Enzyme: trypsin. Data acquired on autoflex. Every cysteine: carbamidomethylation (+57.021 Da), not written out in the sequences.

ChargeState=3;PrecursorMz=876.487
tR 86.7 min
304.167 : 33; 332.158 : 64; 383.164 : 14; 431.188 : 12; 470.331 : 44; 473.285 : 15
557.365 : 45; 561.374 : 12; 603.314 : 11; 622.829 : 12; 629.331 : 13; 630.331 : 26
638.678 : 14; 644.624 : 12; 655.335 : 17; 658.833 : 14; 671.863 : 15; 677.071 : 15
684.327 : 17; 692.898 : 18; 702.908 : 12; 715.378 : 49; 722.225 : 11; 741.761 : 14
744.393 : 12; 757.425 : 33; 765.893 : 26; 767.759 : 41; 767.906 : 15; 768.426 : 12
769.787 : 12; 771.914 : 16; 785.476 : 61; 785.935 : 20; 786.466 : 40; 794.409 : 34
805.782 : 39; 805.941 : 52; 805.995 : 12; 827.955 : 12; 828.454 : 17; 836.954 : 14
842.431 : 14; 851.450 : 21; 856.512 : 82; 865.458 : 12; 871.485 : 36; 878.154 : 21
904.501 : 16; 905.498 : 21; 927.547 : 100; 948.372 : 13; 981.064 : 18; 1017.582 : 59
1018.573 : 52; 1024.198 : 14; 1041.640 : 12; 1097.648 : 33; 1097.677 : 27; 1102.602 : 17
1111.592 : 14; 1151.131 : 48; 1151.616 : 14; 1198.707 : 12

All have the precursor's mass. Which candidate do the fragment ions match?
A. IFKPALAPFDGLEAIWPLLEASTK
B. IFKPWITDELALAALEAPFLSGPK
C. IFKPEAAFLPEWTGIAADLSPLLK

The answer is IFKPEAAFLPEWTGIAADLSPLLK, option C. The counts of b and y ions that match are 0 for A, 3 for B and 15 for C.

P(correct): 99%
Peak labels:
y4	470.33
y5	557.37
int(PEAAFL)	629.33
y13++	692.90
b12++	715.38
b7	757.43
b13++	765.89
y7	785.48
b14++	794.41
y15++	805.94
b15-NH3++	842.43
y8	856.51
b8	904.50
y9	927.55
b9	1017.58
y11	1097.65
y21-NH3++	1111.59
y12	1198.71